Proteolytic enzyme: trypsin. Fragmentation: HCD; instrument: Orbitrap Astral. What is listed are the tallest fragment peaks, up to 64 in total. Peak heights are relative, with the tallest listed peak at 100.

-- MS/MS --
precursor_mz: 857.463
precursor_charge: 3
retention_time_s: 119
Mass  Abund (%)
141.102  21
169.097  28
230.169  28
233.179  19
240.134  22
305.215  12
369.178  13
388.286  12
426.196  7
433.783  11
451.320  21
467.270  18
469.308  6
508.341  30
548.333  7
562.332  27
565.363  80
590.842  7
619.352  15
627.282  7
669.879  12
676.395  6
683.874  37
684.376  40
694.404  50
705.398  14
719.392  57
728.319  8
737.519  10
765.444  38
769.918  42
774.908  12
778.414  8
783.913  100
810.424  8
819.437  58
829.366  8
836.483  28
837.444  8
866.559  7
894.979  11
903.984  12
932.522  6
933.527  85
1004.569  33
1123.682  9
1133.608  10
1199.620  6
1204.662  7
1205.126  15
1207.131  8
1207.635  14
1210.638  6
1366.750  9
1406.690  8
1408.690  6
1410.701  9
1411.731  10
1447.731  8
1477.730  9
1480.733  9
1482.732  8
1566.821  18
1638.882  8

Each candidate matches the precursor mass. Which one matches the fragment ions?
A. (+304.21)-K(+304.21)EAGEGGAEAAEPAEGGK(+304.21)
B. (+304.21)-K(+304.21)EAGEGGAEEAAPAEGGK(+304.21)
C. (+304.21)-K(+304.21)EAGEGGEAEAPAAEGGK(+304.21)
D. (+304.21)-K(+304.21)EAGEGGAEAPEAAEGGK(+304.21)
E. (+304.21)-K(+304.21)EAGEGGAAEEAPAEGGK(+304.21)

(C)

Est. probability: 99%
Identified fragments: int AP-CO (141.10); int AP (169.10); int APA (240.13); intact tag (305.22); int AEAP (369.18); int PAAEG (426.20); b2++ (433.78); y1 (451.32); y7++ (467.27); b3++ (469.31); y2 (508.34); y3-NH3 (548.33); b5++ (562.33); y3 (565.36); b6++ (590.84); b7++ (619.35); y4-H2O (676.40); b8++ (683.87); b8++ M+1 (684.38); y4 (694.40); b9++ (719.39); b1 (737.52); y5 (765.44); b10-H2O++ (774.91); b10++ (783.91); b11-H2O++ (810.42); b11++ (819.44); y6 (836.48); b2 (866.56); b13-NH3++ (894.98); y7 (933.53); y8 (1004.57); y9 (1133.61); y10 (1204.66); b8 (1366.75); y13 (1447.73); b10 (1566.82)